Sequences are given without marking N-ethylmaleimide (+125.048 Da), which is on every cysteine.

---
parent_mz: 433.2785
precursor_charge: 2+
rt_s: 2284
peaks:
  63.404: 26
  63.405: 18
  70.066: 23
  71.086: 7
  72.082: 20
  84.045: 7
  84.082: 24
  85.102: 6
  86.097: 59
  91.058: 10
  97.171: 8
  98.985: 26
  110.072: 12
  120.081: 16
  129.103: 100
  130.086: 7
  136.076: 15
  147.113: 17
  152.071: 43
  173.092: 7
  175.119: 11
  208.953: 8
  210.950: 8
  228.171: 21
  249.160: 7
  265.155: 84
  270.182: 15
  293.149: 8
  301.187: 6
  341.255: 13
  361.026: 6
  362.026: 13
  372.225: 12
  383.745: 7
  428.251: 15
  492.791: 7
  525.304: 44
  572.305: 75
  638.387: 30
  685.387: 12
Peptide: VKLPPPSK
How sure: 99%
Other candidates: none close
Mods: none
Elemental formula: C41H72N10O10
Precursor error: -1.0 ppm
Matched intensity: 45%
Backbone bonds with an ion: 5 of 7
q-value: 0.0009
Species: Drosophila melanogaster
Residues the ladder does not order: P5-S7
Peak identities: y1 147.113; y4 428.251; y5 525.304; y6 638.387; y7(2+) 383.745; b2 228.171; b3 341.255; y1-H2O 129.103; y1-NH3 130.086; imm P 70.066; imm V 72.082; imm K-NH3 84.082; imm L/I 86.097

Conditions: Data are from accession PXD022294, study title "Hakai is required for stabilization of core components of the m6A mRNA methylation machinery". The sample was taken from Drosophila melanogaster. Recorded for this sample: strain: S2R+; material: cells; genotype: control knockdown (lacZ dsRNA). Cleavage enzyme: trypsin. Fragment spectra were generated by HCD and measured on Q Exactive Plus.